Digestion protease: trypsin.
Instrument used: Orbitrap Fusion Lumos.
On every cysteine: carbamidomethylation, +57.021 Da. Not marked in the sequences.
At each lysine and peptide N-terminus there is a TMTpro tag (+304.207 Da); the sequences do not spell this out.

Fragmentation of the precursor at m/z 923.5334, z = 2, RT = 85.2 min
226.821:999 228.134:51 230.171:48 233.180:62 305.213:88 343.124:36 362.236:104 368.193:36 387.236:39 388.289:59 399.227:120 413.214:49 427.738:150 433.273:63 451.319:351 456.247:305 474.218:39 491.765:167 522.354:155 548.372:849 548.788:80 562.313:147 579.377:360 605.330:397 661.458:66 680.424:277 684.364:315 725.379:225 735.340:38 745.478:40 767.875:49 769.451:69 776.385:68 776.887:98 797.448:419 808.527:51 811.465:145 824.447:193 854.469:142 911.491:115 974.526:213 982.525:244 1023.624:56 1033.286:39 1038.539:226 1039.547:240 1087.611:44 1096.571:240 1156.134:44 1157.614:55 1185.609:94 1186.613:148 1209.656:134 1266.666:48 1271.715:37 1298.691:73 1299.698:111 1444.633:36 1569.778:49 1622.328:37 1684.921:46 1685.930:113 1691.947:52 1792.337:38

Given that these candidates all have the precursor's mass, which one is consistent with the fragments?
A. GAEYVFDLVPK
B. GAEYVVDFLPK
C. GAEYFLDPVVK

Option B.

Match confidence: confident, 99%
Annotated peaks:
  305.213 cleaved tag
  362.236 b1
  433.273 b2
  451.319 y1
  548.372 y2
  562.313 b3
  661.458 y3
  725.379 b4
  808.527 y4
  824.447 b5
  1038.539 b7
  1039.547 b7 iso1
  1157.614 a8
  1185.609 b8
  1298.691 b9
  1299.698 b9 iso1